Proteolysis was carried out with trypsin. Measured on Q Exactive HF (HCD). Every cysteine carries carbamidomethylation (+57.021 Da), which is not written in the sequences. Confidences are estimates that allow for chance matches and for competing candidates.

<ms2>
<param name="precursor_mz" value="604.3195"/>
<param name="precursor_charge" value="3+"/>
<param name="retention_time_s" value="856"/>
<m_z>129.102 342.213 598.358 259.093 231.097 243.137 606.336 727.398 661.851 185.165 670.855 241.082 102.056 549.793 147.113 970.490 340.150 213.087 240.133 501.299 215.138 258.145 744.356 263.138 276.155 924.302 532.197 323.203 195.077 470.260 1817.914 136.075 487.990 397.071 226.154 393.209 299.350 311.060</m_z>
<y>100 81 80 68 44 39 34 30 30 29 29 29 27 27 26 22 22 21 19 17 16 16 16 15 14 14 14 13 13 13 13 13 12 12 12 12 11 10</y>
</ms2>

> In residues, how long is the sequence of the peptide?
It contains 15 residues.

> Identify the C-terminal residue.
It is lysine (K).

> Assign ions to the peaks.
y1	147.11
y2	276.16
y4	501.30
y5	598.36
y6	727.40
y9 2+	549.79
y10 2+	606.34
y11 2+	670.86
b2	259.09
y1-H2O	129.10
y2-H2O	258.15
y11-H2O 2+	661.85
b2-H2O	241.08
b3-H2O	340.15
a1	102.06
a2	231.10
internal-PK	226.15

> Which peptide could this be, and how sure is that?
EEVIEIKENEPPKEK (prob. 99%)